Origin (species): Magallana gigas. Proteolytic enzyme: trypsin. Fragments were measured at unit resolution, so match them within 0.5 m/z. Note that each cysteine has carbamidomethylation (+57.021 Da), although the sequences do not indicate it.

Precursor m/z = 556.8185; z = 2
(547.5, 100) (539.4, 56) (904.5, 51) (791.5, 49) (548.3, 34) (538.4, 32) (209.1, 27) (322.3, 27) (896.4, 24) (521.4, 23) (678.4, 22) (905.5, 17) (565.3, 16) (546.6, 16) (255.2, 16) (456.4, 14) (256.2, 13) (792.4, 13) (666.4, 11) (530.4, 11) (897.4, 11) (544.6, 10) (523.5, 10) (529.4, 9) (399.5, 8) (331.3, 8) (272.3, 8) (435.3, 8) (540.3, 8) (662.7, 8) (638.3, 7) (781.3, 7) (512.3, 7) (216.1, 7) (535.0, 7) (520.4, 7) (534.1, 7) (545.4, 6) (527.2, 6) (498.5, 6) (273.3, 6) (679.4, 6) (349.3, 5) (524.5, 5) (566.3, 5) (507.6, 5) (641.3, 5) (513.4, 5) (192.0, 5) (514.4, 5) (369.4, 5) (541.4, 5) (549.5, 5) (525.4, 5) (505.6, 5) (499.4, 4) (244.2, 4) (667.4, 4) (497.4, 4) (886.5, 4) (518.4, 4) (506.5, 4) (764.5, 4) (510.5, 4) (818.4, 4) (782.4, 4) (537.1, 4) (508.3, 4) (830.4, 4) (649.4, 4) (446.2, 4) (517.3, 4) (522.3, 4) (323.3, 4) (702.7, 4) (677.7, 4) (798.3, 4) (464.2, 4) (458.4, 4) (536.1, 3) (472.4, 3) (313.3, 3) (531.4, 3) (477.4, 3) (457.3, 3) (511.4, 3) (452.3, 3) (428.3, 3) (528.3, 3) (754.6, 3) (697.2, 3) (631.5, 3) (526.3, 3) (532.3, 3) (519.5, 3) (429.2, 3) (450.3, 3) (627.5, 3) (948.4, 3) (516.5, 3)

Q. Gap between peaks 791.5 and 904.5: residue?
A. The gap amounts to 113.0; the matching residue is leucine or isoleucine (L/I) at residue mass 113.1.

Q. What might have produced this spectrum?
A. AHIILTDTTK
Confidence in the match: confident

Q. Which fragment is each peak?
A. 349.3 is y3; 464.2 is y4; 565.3 is y5; 678.4 is y6; 791.5 is y7; 904.5 is y8; 521.4 is y9++; 209.1 is b2; 322.3 is b3; 435.3 is b4; 649.4 is b6; 764.5 is b7; 446.2 is y4-H2O; 886.5 is y8-H2O; 530.4 is b5-H2O; 547.5 is precursor-H2O++; 531.4 is b5-H2O M+1; 566.3 is y5 M+1; 679.4 is y6 M+1; 792.4 is y7 M+1; 905.5 is y8 M+1

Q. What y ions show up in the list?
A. y3, y4, y5, y6, y7, y8 and y9.

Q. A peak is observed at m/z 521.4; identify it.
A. Assignment for m/z 521.4: y9++, i.e. the last 9 residues (HIILTDTTK), charge 2+.

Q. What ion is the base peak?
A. You are looking at precursor-H2O++ at m/z 547.5, which corresponds to the whole peptide after loss of water.